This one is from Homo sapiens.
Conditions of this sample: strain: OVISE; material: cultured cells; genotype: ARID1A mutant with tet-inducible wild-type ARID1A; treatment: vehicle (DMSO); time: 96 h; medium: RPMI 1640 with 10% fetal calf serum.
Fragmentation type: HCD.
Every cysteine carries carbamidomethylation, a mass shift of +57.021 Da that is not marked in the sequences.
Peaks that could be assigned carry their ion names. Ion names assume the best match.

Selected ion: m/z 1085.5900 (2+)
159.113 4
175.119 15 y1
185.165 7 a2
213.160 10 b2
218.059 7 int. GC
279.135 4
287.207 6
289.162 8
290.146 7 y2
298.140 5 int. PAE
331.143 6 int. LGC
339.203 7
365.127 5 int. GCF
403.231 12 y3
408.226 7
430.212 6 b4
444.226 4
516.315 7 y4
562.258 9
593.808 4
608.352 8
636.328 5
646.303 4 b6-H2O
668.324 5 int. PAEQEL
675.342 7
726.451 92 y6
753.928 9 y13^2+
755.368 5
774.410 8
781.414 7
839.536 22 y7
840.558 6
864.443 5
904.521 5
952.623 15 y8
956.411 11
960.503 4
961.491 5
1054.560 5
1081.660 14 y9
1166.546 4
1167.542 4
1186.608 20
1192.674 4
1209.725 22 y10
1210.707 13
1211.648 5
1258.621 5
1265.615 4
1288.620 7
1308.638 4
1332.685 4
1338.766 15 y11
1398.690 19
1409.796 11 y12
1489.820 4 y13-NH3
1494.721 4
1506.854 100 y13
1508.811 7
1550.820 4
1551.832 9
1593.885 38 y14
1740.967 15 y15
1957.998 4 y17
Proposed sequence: VLGCFSPAEQELLPLLLDR (99%)
Modifications: only the fixed ones
Monoisotopic mass: 2169.1504 Da
Protein: Peptidyl-tRNA hydrolase (PTRH1, Q86Y79)
Protein positions: 176-194
Organism: Homo sapiens
Neutral mass: 2169.165 Da